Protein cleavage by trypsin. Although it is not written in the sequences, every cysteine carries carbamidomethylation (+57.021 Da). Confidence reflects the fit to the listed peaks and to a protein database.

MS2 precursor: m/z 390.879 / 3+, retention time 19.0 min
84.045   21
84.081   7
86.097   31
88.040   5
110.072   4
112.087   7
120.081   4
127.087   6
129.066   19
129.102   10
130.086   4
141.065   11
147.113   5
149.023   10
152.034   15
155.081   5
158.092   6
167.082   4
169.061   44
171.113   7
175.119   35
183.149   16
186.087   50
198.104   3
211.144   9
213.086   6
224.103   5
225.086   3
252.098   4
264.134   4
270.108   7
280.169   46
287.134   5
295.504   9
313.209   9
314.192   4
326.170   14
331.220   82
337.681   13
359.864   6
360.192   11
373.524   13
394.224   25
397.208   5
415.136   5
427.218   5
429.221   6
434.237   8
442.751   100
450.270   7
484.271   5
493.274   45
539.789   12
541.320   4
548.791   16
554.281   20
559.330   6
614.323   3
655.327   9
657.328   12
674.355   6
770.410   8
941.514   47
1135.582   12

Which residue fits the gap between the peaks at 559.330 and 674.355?
The peaks are 115.025 apart, matching aspartate (D) with residue mass 115.027.

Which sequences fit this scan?
GQTPLDIDRR (confident, 99%)

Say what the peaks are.
175.12	y1
331.22	y2
559.33	y4
280.17	y4 2+
674.36	y5
337.68	y5 2+
394.22	y6 2+
442.75	y7 2+
295.50	y7 3+
493.27	y8 2+
186.09	b2
287.13	b3
313.21	y2-H2O
314.19	y2-NH3
429.22	y3-NH3
541.32	y4-H2O
657.33	y5-NH3
770.41	y6-NH3
434.24	y7-NH3 2+
484.27	y8-H2O 2+
548.79	y9-NH3 2+
169.06	b2-NH3
270.11	b3-NH3
158.09	a2
183.15	internal PL-CO
211.14	internal PL
326.17	internal PLD
427.22	internal TPLD
554.28	internal PLDID
84.05	immonium Q-NH3
86.10	immonium L/I
88.04	immonium D
112.09	immonium R-NH3